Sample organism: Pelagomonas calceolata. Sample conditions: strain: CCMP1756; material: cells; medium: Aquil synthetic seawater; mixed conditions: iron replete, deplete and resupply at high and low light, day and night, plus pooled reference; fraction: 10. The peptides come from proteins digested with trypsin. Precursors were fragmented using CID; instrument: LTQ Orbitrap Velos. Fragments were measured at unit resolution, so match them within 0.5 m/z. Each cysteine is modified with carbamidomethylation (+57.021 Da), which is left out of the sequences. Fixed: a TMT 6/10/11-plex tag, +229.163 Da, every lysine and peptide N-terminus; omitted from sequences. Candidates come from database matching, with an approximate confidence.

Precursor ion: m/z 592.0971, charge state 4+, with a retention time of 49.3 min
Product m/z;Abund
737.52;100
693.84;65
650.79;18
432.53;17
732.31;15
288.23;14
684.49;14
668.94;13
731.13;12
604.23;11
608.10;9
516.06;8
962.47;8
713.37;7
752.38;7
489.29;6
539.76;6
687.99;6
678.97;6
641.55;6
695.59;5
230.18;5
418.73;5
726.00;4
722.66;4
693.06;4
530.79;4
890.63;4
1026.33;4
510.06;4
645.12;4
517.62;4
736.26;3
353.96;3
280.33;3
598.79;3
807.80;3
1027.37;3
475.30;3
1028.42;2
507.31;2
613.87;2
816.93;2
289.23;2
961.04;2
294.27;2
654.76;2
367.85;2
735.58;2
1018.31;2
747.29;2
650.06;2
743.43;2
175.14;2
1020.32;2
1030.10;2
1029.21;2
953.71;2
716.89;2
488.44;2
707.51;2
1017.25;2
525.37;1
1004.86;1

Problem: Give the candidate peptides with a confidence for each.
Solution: KFELTEEQKQEIR
Estimated confidence: 99%

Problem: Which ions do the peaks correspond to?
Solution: 693.84 [b11^3] | 650.79 [b10^3] | 432.53 [b3^2] | 732.31 [b8^2] | 288.23 [y2] | 731.13 [b12^3] | 604.23 [b6^2] | 608.10 [b9^3] | 516.06 [y6^2] | 695.59 [y9^2] | 294.27 [b1^2] | 367.85 [b2^2]

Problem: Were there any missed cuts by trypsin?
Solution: Yes, 2; the enzyme did not cut after K1 and K9.